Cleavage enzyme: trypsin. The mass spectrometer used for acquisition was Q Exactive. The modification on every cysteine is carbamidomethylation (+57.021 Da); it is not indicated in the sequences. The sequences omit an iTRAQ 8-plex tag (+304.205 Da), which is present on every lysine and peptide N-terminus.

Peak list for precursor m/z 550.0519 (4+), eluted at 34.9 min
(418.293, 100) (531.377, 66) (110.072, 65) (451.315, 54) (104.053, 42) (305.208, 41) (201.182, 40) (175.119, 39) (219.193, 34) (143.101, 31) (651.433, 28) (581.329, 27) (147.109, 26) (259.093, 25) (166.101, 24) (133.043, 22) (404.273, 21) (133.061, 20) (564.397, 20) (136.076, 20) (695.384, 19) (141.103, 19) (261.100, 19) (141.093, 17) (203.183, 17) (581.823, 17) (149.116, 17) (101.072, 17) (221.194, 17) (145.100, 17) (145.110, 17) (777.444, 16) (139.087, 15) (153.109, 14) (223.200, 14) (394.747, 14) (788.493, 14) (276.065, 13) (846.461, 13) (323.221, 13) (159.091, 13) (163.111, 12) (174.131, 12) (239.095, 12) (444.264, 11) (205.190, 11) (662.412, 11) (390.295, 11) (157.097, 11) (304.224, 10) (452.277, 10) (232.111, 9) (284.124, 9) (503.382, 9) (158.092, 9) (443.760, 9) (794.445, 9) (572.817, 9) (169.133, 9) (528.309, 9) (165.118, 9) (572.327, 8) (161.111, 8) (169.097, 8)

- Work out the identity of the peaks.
  - 418.29: b1
- 531.38: b2
- 110.07: imm. H
- 451.32: y1
- 104.05: imm. M
- 305.21: cleaved tag
- 651.43: y3
- 581.33: y8(2+)
- 133.04: imm. C(cam)
- 564.40: y2
- 101.07: imm. Q
- 777.44: b4
- 394.75: y4(2+)
- 788.49: y4
- 662.41: b3
- 390.30: a1
- 503.38: a2
- 572.82: y8-NH3(2+)
- 572.33: y8-H2O(2+)

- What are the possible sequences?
  1) LLMDCVSGTQHSLK: 99%